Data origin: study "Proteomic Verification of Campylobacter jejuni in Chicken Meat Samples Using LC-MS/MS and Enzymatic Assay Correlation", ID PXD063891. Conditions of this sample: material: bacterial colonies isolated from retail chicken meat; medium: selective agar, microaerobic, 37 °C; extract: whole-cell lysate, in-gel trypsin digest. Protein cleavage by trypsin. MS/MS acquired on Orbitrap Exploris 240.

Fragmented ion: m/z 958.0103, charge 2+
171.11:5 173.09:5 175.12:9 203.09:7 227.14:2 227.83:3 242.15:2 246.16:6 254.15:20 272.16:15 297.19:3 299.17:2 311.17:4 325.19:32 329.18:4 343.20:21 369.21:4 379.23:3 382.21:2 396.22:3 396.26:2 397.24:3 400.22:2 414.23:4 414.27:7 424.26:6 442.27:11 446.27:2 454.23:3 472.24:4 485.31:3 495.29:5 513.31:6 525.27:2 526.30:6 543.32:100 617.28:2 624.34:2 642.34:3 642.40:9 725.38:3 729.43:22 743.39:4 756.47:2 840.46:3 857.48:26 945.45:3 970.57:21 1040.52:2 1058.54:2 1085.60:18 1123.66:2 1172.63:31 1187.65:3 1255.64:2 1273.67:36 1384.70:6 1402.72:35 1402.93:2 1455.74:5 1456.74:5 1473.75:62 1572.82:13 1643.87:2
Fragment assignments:
- 175.12: y1
- 246.16: y2
- 446.27: y4
- 543.32: y5
- 729.43: y7
- 857.48: y8
- 970.57: y9
- 1085.60: y10
- 1172.63: y11
- 1273.67: y12
- 1402.72: y13
- 1473.75: y14
- 1572.82: y15
- 1643.87: y16
- 171.11: b2
- 272.16: b3
- 343.20: b4
- 442.27: b5
- 513.31: b6
- 642.34: b7
- 743.39: b8
- 945.45: b10
- 1058.54: b11
- 526.30: y5-17
- 840.46: y8-17
- 1384.70: y13-18
- 1455.74: y14-18
- 1456.74: y14-17
- 254.15: b3-18
- 325.19: b4-18
- 424.26: b5-18
- 495.29: b6-18
- 624.34: b7-18
- 725.38: b8-18
- 1040.52: b11-18
- 414.27: a5
- 485.31: a6
- 173.09: internal TA
- 242.15: internal IQ
- 311.17: internal IQS-18
- 329.18: internal IQS
- 369.21: internal PSIA
- 397.24: internal VPSI
Matches:
- GLTAVAETSDIQSVPSIAR [high, 99%]
Mods: none
Molecular formula: C81H139N23O30
Theoretical neutral mass: 1914.0058 Da
Precursor error: +0.1 ppm
Explained intensity: 90%
Bonds covered: 15 of 18
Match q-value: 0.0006
Neutral mass: 1914.006 Da
Order not fixed by the main ion series: G1-L2, S13-V14, S16-I17